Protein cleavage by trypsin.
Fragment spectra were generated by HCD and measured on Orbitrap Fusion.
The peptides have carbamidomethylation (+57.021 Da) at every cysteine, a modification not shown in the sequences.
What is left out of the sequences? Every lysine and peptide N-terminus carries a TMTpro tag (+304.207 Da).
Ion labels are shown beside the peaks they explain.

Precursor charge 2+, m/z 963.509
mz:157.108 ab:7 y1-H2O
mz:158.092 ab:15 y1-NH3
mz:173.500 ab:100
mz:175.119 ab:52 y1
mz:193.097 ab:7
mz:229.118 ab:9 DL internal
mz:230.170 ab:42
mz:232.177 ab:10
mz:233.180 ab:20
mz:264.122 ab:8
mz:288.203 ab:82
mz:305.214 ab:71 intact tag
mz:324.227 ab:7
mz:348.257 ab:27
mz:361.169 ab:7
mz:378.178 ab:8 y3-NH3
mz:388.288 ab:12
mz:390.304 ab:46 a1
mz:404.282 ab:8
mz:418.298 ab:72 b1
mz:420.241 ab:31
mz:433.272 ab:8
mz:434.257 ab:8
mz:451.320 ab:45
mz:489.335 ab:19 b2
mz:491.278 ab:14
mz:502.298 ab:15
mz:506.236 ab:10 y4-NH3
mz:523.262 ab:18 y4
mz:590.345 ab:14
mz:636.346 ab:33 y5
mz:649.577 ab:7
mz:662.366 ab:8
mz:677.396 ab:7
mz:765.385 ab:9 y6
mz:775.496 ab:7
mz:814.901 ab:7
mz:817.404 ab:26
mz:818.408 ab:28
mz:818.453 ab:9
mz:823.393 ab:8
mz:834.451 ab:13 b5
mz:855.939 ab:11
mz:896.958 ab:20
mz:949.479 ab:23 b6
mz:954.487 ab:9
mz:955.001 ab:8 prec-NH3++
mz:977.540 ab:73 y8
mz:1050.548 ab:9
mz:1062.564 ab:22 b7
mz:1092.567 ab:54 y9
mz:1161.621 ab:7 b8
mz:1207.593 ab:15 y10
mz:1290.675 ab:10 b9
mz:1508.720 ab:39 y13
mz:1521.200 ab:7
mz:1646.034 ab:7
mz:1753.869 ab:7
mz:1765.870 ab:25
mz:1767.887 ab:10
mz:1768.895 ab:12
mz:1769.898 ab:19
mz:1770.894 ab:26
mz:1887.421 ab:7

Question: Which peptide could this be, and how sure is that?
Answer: IATEDDLVEIQGYR
Est. probability: 99%

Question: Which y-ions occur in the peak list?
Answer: y1, y4, y5, y6, y8, y9, y10 and y13.

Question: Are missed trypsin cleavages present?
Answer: No, none.

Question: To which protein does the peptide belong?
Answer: Mitofusin-1 (Mfn1, Q8R4Z9), residues 48 to 61.